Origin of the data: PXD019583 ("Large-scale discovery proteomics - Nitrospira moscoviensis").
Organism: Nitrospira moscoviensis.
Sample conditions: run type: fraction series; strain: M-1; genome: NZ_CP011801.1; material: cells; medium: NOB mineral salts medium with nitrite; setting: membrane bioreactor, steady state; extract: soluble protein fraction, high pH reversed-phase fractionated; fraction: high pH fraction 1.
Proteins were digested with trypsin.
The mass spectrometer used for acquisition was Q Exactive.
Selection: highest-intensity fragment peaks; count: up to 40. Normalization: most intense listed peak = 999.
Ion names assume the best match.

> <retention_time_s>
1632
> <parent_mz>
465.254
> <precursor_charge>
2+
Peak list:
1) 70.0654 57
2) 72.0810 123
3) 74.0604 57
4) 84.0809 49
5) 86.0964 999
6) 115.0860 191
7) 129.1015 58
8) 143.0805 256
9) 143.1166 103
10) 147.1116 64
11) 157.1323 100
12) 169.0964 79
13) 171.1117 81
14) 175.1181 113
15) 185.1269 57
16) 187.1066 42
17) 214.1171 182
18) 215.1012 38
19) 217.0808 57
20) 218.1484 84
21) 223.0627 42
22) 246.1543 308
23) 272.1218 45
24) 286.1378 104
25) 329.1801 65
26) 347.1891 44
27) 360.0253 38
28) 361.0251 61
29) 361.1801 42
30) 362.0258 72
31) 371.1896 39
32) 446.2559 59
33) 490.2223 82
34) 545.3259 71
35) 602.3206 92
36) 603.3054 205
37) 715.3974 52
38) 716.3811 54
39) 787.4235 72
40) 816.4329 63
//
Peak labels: L/I immonium (86.0964), a2 (115.0860), b2 (143.0805), int(AL-CO) (157.1323), y1 (175.1181), int(AL) (185.1269), b3 (214.1171), y2 (246.1543), y3 (361.1801), y4 (490.2223), y5 (603.3054), y7 (787.4235)
Best hit: AAALLEDAR 0.99
Modified residues: none
Formula: C39H68N12O14
Backbone bonds with an ion: 7 of 8
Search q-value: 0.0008
Source protein: 3-methyl-2-oxobutanoate hydroxymethyltransferase (panB, A0A0K2G807)
Location: 157-165
Protein's organism: Nitrospira moscoviensis
Probable co-eluting peptide: LGDVVVEAK, charge 2, m/z 465.27; its peaks: y1 (147.1116), b2 (171.1117), y2 (218.1484), b3 (286.1378), y3 (347.1891), y4 (446.2559), y5 (545.3259)